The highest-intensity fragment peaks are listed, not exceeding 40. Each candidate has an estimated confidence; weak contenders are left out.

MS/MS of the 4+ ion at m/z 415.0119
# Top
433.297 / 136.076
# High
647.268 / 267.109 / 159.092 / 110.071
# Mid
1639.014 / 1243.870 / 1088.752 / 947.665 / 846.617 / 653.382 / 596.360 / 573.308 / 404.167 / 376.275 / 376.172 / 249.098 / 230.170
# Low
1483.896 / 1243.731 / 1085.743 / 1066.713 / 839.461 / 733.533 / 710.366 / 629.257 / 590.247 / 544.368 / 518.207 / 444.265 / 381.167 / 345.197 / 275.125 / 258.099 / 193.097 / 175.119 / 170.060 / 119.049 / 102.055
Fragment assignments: {"102.055": "imm E", "110.071": "imm H", "230.170": "intact tag", "345.197": "b1", "376.275": "y1", "444.265": "b2", "573.308": "b3", "710.366": "b4", "733.533": "y2", "846.617": "y3", "947.665": "y4", "1066.713": "y5-H2O"}
Candidate sequences:
#1 [TMT6plex]-DVEHTIK[TMT6plex]K[TMT6plex] (confident, 99%)
Elemental formula: C66[13C]12H132N15[15N]3O20 | Mass error: +0.4 ppm | Explained intensity: 26% | Cleavages seen: 7 of 7 | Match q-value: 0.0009 | Observed mass: 1656.018 Da | Peptide ends: one end was not made by the enzyme

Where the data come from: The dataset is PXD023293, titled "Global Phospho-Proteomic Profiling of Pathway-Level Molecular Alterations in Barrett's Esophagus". Taxon: Homo sapiens. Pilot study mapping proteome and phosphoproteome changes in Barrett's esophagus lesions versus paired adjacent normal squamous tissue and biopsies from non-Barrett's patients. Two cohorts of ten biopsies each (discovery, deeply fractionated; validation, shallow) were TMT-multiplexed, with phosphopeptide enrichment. Proteins were proteolysed with trypsin. Spectra were acquired on Q Exactive HF-X. Fragments with a clear isotope pattern were recalculated as singly charged ions.